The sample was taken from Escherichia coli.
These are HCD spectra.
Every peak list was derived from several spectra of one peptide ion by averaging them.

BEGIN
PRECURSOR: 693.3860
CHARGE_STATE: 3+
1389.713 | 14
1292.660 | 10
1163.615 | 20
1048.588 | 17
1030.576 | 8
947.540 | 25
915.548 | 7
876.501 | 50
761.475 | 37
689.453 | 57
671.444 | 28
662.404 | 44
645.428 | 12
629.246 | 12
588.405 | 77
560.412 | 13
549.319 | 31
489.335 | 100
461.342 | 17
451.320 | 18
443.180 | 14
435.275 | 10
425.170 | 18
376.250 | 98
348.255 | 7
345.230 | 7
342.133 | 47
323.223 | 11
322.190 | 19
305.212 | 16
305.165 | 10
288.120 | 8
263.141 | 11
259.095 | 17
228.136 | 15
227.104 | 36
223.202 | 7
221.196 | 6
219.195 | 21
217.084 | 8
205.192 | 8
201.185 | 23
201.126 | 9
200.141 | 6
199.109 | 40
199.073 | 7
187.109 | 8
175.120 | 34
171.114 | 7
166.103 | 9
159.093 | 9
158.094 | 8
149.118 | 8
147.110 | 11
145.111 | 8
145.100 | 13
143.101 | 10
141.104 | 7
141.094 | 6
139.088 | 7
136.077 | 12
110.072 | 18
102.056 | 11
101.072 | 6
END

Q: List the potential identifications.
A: (itraq8)-ALVTPEDTADVLNIFR
Probability correct: 99%
Alternatives: -

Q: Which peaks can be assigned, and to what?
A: 175.120 y1, 322.190 y2, 435.275 y3, 549.319 y4, 662.404 y5, 761.475 y6, 876.501 y7, 947.540 y8, 1048.588 y9, 1163.615 y10, 1292.660 y11, 1389.713 y12, 376.250 b1, 489.335 b2, 588.405 b3, 689.453 b4, 915.548 b6, 1030.576 b7, 158.094 y1-NH3, 305.165 y2-NH3, 671.444 b4-H2O, 348.255 a1, 461.342 a2, 560.412 a3, 171.114 internal-TP-CO, 199.073 internal-DT-H2O, 199.109 internal-TP, 200.141 internal-LN-CO, 201.126 internal-VT, 217.084 internal-DT, 227.104 internal-PE, 228.136 internal-LN, 288.120 internal-DTA, 342.133 internal-PED, 443.180 internal-TPED, 629.246 internal-PEDTAD, 102.056 imm(E), 305.212 tag ion